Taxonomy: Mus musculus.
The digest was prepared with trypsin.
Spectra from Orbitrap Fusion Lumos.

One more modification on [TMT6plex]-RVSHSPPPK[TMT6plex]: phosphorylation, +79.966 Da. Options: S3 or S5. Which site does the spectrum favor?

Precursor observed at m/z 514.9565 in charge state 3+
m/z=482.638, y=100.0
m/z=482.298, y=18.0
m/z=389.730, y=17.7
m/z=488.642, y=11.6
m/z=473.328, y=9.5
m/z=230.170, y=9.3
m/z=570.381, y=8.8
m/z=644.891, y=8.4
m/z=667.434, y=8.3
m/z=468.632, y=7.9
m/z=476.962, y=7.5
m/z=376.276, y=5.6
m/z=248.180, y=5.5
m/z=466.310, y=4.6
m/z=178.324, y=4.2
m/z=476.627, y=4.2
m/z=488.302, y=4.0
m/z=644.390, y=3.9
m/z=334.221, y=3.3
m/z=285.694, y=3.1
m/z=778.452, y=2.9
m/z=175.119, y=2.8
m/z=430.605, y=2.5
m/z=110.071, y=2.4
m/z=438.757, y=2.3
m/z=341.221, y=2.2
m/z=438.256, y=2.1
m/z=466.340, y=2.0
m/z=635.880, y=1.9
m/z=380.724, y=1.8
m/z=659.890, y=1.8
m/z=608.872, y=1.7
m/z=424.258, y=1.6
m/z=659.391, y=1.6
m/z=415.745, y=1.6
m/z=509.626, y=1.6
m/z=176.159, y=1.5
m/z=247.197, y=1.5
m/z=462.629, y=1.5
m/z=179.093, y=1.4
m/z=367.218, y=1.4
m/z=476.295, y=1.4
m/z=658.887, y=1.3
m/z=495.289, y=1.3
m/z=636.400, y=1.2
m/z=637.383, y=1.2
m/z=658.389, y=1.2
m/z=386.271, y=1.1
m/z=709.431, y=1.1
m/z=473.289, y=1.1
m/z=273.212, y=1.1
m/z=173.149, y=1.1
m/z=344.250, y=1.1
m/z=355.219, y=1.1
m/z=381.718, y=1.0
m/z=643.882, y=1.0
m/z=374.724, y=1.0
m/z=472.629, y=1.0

Take b(4)^2 at 355.219 and b(4) at 709.431: this evidence fits S5 and not S3. The site of modification is S5; the peptide is [TMT6plex]-RVSHS[Phospho]PPPK[TMT6plex].

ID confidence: confident
Explained peaks: Imm-H = 110.071, intact tag = 230.170, y(3)^2 = 285.694, y(4)^2 = 334.221, b(4)^2 = 355.219, y(1) = 376.276, b(1) = 386.271, b(5)-98^2 = 389.730, b(6)-98^2 = 438.256, b(6)-98^2 isotope = 438.757, y(2) = 473.328, prec-98^3 = 482.298, y(3) = 570.381, y(4) = 667.434, b(4) = 709.431, b(5)-98 = 778.452